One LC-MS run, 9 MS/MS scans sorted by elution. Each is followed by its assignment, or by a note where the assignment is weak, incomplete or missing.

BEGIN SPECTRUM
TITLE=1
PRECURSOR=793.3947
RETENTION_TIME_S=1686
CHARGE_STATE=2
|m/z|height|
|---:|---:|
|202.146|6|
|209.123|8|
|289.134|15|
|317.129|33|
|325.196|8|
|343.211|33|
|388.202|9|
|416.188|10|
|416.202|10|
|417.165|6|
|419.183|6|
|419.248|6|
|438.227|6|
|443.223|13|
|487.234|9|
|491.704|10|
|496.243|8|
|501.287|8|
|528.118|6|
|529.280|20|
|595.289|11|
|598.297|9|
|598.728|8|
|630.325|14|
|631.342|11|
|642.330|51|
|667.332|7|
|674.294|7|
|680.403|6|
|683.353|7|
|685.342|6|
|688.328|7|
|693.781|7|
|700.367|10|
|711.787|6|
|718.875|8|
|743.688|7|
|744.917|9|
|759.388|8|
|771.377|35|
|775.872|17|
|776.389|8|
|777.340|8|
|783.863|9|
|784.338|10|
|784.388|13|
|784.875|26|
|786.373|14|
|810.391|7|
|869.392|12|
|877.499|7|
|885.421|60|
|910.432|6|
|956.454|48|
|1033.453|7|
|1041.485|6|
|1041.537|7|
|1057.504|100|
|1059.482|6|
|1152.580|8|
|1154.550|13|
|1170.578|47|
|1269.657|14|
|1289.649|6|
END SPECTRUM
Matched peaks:
- y3, 343.211
- y6, 642.330
- y7, 771.377
- y8, 885.421
- y9, 956.454
- y10, 1057.504
- y11, 1170.578
- y12, 1269.657
- b3, 317.129
- b4, 416.202
- b5, 529.280
- b6, 630.325
- y3-H2O, 325.196
- y11-H2O, 1152.580
- y14-H2O²⁺, 718.875
- b7-H2O, 683.353
- a3, 289.134
- a4, 388.202
- a5, 501.287
- p-H2O²⁺, 784.388
- p-NH3²⁺, 784.875
Possible sequences:
* MGQVLTANEGQNPAR (confidence 0.99)
Backbone bonds with an ion: 8 of 14
Cleavage: one end was not made by the enzyme

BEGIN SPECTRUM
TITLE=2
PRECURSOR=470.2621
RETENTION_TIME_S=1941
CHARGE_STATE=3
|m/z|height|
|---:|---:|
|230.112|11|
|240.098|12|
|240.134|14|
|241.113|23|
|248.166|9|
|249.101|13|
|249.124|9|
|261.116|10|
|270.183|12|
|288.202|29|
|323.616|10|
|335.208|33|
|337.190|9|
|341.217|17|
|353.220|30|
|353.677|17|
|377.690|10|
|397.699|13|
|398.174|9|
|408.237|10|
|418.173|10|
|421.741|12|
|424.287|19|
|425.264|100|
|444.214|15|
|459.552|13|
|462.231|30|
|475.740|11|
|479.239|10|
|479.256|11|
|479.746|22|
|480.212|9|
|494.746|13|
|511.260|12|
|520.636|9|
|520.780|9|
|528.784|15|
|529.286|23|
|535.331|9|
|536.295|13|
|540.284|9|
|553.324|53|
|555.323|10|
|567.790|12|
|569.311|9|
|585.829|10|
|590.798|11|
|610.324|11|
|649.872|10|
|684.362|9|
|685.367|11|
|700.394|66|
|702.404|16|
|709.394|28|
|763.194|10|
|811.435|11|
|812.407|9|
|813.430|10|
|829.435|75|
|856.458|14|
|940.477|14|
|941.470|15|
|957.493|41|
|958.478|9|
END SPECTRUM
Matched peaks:
- y2, 288.202
- y3, 425.264
- y4, 553.324
- y5, 700.394
- y6, 829.435
- y7, 957.493
- y7²⁺, 479.256
- y8²⁺, 528.784
- b2, 240.134
- b3, 353.220
- b6, 709.394
- b7, 856.458
- y3-NH3, 408.237
- y4-NH3, 536.295
- y6-H2O, 811.435
- y6-NH3, 812.407
- y7-NH3, 940.477
- b3-H2O, 335.208
Possible sequences:
* [Glu->pyro-Glu]-EKLVQEFQHLR (confidence 0.65)

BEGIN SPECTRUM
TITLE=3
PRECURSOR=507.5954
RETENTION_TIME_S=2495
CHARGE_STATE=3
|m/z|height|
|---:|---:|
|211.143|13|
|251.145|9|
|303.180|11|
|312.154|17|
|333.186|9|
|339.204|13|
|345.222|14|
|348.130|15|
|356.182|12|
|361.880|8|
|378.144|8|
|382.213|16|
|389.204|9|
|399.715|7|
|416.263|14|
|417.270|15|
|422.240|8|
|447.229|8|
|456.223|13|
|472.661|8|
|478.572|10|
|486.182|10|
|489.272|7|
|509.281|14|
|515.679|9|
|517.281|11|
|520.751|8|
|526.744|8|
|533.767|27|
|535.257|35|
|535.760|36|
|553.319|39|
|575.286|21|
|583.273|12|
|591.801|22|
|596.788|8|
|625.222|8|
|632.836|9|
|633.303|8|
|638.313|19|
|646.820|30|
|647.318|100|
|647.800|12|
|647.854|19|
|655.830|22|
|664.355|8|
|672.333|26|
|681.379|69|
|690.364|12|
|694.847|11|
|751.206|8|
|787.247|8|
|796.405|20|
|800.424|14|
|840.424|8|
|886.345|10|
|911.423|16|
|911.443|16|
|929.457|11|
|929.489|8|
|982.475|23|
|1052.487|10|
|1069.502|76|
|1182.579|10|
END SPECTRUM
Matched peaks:
- y2, 303.180
- y3, 416.263
- y4, 553.319
- y5, 681.379
- y6, 796.405
- y7, 911.423
- y7²⁺, 456.223
- y8, 982.475
- y9, 1069.502
- y9²⁺, 535.257
- y10, 1182.579
- y10²⁺, 591.801
- y11²⁺, 655.830
- b2, 211.143
- b3, 339.204
- b8, 840.424
- y5-NH3, 664.355
- y9-NH3, 1052.487
- y9-NH3²⁺, 526.744
- y10-NH3²⁺, 583.273
- y11-H2O²⁺, 646.820
- y11-NH3²⁺, 647.318
- y9²⁺ iso1, 535.760
Possible sequences:
* PIQISADDQHLQR (confidence 0.99)
Backbone bonds with an ion: 10 of 12
Cleavage: one end was not made by the enzyme

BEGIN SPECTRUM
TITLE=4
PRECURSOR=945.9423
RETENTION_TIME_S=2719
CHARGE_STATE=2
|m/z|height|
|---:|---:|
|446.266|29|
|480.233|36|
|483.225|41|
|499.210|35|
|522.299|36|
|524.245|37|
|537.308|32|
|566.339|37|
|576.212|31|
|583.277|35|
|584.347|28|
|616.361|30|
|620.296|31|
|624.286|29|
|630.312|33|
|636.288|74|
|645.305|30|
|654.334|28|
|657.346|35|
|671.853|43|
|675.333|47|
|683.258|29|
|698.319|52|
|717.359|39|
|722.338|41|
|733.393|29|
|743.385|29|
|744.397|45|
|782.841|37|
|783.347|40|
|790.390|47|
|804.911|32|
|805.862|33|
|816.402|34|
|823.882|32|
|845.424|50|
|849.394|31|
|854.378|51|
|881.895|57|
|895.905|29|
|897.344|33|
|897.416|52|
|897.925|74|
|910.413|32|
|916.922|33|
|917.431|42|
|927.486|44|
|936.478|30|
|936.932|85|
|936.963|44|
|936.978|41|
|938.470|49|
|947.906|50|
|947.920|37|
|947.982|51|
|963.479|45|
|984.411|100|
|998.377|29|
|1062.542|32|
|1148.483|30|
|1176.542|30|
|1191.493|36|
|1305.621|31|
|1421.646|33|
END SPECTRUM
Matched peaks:
- y8, 984.411
- b6, 630.312
- b7, 743.385
- b9, 963.479
- b11-H2O²⁺, 620.296
- b15-H2O²⁺, 849.394
- p-NH3²⁺, 936.932
Possible sequences:
* AISKDDLYGYMDQNTR via the M+1 peak (confidence 0.45)

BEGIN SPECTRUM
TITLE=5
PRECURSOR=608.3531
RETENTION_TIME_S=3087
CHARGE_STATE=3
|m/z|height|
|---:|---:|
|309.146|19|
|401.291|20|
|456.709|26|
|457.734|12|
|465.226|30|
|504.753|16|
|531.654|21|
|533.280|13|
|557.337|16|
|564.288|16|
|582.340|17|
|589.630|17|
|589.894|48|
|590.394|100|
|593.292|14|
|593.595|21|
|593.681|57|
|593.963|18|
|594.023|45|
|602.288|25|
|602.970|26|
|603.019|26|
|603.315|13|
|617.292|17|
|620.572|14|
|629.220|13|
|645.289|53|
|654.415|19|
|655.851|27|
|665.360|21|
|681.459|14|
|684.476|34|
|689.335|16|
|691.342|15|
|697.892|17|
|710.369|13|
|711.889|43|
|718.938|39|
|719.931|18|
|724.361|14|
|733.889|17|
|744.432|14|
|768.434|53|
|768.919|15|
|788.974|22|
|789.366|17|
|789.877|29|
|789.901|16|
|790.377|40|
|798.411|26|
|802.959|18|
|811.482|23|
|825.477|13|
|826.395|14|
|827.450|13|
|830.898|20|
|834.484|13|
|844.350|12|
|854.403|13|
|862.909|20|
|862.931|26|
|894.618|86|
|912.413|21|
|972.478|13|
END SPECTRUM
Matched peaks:
- y3, 401.291
- y6, 684.476
- y8, 894.618
- y10²⁺, 589.894
- y11²⁺, 654.415
- y12²⁺, 718.938
- b5, 645.289
- b7²⁺, 465.226
- b12²⁺, 711.889
- b13²⁺, 768.434
- b7-NH3, 912.413
- b7-NH3²⁺, 456.709
- b8-H2O²⁺, 504.753
- a5, 617.292
Possible sequences:
* SE[Methyl]REEQRPLGLILLR (confidence 0.45)
* SER[Methyl]EEQRPLGLILLR (confidence 0.40)

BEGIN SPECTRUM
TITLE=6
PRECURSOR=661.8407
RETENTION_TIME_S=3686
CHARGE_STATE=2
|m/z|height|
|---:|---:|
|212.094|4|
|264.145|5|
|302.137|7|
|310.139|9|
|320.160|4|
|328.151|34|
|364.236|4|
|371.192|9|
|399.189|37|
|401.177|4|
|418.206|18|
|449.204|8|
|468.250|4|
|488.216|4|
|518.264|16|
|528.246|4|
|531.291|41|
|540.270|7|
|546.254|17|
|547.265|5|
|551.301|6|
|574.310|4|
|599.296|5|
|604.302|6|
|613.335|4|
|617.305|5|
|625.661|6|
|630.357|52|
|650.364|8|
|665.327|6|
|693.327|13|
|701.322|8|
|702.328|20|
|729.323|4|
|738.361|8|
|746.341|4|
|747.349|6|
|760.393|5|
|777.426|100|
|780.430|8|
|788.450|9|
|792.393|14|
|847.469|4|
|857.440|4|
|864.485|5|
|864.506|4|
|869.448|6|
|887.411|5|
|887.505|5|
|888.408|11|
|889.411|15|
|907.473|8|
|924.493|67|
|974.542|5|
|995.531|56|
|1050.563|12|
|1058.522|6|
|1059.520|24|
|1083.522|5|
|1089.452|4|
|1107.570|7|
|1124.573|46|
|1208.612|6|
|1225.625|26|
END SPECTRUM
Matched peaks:
- y3, 418.206
- y4, 531.291
- y5, 630.357
- y6, 777.426
- y7, 924.493
- y8, 995.531
- y9, 1124.573
- y10, 1225.625
- b3, 328.151
- b4, 399.189
- b5, 546.254
- b6, 693.327
- b7, 792.393
- y3-NH3, 401.177
- y5-NH3, 613.335
- y6-NH3, 760.393
- y7-NH3, 907.473
- y10-H2O²⁺, 604.302
- b3-H2O, 310.139
- b5-H2O, 528.246
- a4, 371.192
- a5, 518.264
- a6, 665.327
- int. TEA, 302.137
- int. TEAF, 449.204
Possible sequences:
* PTEAFFVLQDR (confidence 0.99)
Backbone bonds with an ion: 8 of 10

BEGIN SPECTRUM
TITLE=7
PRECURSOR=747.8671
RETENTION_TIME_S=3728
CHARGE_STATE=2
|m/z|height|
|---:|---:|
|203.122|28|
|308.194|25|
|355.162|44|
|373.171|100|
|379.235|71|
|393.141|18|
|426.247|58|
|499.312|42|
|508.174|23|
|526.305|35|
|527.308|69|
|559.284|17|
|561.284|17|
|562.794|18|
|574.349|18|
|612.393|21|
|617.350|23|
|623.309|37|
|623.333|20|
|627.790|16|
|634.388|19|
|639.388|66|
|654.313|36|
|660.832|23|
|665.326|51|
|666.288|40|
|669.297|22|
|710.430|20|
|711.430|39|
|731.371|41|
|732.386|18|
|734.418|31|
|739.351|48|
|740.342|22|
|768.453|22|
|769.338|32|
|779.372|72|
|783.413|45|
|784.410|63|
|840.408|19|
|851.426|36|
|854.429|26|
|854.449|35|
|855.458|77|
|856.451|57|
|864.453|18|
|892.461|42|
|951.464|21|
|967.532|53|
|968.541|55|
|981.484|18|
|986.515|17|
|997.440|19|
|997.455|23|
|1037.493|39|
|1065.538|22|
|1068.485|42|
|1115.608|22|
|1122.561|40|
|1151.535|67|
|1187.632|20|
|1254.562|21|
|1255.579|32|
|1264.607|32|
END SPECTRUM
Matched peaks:
- y4, 373.171
- y6, 623.309
- y8, 851.426
- y10, 1037.493
- y11, 1151.535
- y12, 1264.607
- b10, 1122.561
- y4-H2O, 355.162
- a2, 203.122
- p-NH3²⁺, 739.351
Possible sequences:
* MVLNGELDHLPEGA (confidence 0.90)
Backbone bonds with an ion: 6 of 13
Cleavage: one end was not made by the enzyme

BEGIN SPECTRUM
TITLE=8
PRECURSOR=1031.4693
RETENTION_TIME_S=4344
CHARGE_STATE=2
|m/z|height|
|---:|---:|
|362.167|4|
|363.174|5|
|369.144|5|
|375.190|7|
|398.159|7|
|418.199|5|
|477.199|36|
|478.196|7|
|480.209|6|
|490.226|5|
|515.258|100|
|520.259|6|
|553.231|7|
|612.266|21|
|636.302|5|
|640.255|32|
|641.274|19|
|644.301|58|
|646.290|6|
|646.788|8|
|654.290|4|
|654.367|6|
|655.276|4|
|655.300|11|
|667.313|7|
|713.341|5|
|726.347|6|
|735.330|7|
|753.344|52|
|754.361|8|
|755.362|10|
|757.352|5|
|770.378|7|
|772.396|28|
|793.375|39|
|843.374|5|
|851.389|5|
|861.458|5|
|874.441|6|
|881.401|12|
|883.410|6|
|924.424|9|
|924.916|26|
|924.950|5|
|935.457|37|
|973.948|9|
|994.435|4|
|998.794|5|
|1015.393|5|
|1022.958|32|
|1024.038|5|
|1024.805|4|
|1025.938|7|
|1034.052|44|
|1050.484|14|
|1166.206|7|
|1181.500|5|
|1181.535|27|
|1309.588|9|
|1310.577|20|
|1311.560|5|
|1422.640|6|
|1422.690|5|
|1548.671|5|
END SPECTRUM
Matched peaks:
- y3, 418.199
- y4, 515.258
- y5, 644.301
- y6, 772.396
- y7, 935.457
- y8, 1050.484
- y9, 1181.535
- y10, 1309.588
- y10²⁺, 655.300
- y15²⁺, 973.948
- b5, 654.290
- b6, 753.344
- b7, 881.401
- y6-NH3, 755.362
- y10-H2O²⁺, 646.290
- y10-NH3²⁺, 646.788
- b6-H2O, 735.330
- b8-H2O, 994.435
- p-NH3²⁺, 1022.958
Possible sequences:
* DIFDYVQMDYKEPNER (confidence 0.75)

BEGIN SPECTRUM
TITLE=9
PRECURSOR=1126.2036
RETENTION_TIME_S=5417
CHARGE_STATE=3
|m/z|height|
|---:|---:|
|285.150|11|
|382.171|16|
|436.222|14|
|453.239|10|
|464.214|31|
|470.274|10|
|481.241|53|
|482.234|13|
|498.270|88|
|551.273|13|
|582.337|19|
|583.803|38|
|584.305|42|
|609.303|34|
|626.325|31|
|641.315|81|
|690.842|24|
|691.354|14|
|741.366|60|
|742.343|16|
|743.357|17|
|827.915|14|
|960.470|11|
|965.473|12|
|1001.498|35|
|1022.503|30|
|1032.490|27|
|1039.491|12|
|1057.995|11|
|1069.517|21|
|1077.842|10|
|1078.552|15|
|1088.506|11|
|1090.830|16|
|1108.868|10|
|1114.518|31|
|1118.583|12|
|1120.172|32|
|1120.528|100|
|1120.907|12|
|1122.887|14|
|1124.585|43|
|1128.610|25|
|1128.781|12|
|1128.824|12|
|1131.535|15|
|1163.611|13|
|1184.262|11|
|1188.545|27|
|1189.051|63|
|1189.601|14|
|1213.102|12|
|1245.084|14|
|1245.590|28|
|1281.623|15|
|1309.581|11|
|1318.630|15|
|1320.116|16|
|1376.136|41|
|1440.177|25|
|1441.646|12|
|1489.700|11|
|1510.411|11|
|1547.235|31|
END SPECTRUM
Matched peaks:
- y5, 582.337
- y11²⁺, 583.803
- y12, 1281.623
- y12²⁺, 641.315
- y13²⁺, 690.842
- y22²⁺, 1188.545
- y23²⁺, 1245.084
- y24²⁺, 1318.630
- y25²⁺, 1376.136
- y26²⁺, 1440.177
- y27²⁺, 1489.700
- b5, 498.270
- b6, 626.325
- b7, 741.366
- b9, 1001.498
- y23-CH4SO²⁺, 1213.102
- b4-NH3, 382.171
- b5-NH3, 481.241
- b6-NH3, 609.303
- a5, 470.274
- p-NH3³⁺, 1120.528
- y11²⁺ iso1, 584.305
- y22²⁺ iso1, 1189.051
- y23²⁺ iso1, 1245.590
Possible sequences:
* GNLNVQDFLDAM[Oxidation]NQFTATVN[Deamidated]GANDNIAHQVK (confidence 0.65)
* GNLNVQDFLDAM[Oxidation]NQFTATVNGANDN[Deamidated]IAHQVK (confidence 0.10)
* GNLNVQDFLDAM[Oxidation]NQFTATVNGAN[Deamidated]DNIAHQVK (confidence 0.05)

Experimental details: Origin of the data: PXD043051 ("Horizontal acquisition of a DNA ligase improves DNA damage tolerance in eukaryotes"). The origin of the sample is Adineta vaga. Bdelloid rotifer Adineta vaga was exposed to X-ray radiation and its soluble proteome was compared with non-irradiated animals at several times after irradiation. The aim was to find proteins induced by ionizing radiation, such as a horizontally acquired DNA ligase. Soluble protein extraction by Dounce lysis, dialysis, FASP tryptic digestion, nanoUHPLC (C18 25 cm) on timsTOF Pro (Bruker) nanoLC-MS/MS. The sample: material: whole animal soluble protein extract. Digestion of the proteins employed trypsin. Mass spectrometer: timsTOF Pro.